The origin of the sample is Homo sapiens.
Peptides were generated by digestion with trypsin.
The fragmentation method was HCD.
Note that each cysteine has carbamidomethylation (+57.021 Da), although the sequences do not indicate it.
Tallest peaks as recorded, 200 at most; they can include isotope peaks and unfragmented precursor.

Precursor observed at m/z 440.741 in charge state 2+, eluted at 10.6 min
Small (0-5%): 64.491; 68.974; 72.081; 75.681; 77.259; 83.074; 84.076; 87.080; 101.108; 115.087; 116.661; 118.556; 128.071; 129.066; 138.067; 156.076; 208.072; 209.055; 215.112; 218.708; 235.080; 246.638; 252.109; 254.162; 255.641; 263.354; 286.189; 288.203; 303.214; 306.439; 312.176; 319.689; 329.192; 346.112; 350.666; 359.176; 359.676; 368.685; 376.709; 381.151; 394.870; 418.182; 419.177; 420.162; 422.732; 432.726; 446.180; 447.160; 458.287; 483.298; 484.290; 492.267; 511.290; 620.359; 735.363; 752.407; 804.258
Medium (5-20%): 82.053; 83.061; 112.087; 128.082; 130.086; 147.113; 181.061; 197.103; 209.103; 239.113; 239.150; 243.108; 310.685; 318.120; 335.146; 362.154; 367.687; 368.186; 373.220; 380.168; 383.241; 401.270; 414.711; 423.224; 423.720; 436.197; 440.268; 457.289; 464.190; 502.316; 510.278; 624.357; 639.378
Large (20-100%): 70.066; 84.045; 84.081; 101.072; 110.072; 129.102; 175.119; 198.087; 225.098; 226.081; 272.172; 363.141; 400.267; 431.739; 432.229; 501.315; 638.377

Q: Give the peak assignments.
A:
70.066	imm P
84.045	imm Q-NH3
84.081	imm K-NH3
101.072	a1
101.108	imm K
110.072	imm H
112.087	imm R-NH3
129.102	y1-H2O
130.086	y1-NH3
147.113	y1
215.112	a2
225.098	b2-H2O
226.081	b2-NH3
239.113	internal HT
243.108	b2
252.109	internal NH
254.162	internal PR
286.189	y2-NH3
303.214	y2
310.685	y5-H2O^2
319.689	y5^2
359.176	b6-NH3^2
359.676	b6-NH3^2+i
362.154	b3-H2O
363.141	b3-NH3
367.687	b6^2
368.186	b6^2+i
368.685	b6^2+2i
376.709	y6^2
380.168	b3
383.241	y3-NH3
400.267	y3
401.270	y3+i
431.739	precursor-H2O^2
432.229	precursor-NH3^2
464.190	b4-NH3
483.298	y4-H2O
484.290	y4-NH3
492.267	internal HTPR
501.315	y4
502.316	y4+i
620.359	y5-H2O
638.377	y5
639.378	y5+i
752.407	y6

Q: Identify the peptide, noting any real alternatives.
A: {"QNHTPRK": 0.99}

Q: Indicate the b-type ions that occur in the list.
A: b2, b3 and b6.

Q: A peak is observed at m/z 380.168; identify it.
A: The peak at m/z 380.168 is b3: the first 3 residues (QNH), charge 1+.